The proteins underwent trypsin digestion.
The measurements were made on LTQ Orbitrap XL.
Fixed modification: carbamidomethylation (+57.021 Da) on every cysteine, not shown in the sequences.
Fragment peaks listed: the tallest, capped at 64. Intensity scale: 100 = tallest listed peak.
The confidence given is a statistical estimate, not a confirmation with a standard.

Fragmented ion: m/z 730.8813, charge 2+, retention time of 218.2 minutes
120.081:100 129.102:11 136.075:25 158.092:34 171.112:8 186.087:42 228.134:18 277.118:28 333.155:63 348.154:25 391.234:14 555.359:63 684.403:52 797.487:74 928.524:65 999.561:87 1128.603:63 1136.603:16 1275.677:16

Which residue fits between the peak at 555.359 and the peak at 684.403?
Gap: 129.044 | Match: glutamate (E) | Residue mass: 129.043

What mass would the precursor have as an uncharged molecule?
Neutral mass = 2 × (m/z − 1.00728) = 1459.748 Da.

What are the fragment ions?
120.081 is immonium F | 158.092 is a2 | 171.112 is internal VA | 186.087 is b2 | 277.118 is internal FE | 333.155 is b3 | 348.154 is internal AFE | 555.359 is y5 | 684.403 is y6 | 797.487 is y7 | 928.524 is y8 | 999.561 is y9 | 1128.603 is y10 | 1275.677 is y11

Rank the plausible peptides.
- NAFEAMIEPLVAR (high)

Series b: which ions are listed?
b2 and b3.